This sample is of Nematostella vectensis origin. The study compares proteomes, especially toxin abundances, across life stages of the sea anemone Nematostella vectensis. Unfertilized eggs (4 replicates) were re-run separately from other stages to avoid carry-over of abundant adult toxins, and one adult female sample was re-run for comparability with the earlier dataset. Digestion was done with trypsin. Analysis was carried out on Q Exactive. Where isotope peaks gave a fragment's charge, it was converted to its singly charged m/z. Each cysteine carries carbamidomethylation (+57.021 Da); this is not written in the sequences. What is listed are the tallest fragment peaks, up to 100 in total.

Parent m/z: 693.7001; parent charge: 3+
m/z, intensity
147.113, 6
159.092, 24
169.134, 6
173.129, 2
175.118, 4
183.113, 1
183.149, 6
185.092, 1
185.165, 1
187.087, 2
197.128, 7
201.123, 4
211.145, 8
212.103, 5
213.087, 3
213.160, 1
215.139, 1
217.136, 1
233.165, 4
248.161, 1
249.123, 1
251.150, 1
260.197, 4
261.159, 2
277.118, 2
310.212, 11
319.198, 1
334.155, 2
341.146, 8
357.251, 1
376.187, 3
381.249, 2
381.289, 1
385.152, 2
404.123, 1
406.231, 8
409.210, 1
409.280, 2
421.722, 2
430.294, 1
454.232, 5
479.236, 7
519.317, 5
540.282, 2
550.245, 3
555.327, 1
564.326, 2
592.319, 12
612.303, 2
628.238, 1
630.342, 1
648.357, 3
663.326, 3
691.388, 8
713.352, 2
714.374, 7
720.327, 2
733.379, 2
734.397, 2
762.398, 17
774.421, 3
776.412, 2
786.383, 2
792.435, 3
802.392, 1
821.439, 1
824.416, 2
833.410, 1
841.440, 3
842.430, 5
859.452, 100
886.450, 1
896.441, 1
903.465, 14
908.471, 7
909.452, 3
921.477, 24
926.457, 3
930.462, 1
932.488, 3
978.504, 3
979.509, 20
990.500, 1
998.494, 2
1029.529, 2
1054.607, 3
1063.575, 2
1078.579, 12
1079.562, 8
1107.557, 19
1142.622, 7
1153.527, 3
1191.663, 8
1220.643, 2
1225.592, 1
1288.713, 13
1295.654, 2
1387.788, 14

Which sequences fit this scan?
1. NNIHIVTEWIPNEISATK (0.99)

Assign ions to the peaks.
147.113 is y1 | 159.092 is imm(W) | 173.129 is VT-28 internal | 183.113 is VT-18 internal | 183.149 is IP-28 internal | 185.165 is IV-28 internal | 201.123 is VT internal | 211.145 is IP internal | 212.103 is PN internal | 213.160 is IV internal | 248.161 is y2 | 251.150 is IH internal | 319.198 is y3 | 341.146 is PNE internal | 406.231 is y4 | 454.232 is IPNE internal | 479.236 is b4 | 519.317 is y5 | 564.326 is a5 | 592.319 is b5 | 612.303 is PNEISA internal | 630.342 is y6-18 | 648.357 is y6 | 691.388 is b6 | 762.398 is y7 | 774.421 is b7-18 | 792.435 is b7 | 841.440 is y8-18 | 842.430 is y8-17 | 859.452 is y8 | 903.465 is b8-18 | 921.477 is b8 | 1079.562 is a9 | 1107.557 is b9 | 1220.643 is b10

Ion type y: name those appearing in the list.
y1, y2, y3, y4, y5, y6, y7 and y8.

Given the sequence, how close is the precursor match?
Referenced to the computed m/z of 693.7005, the error is -0.6 ppm.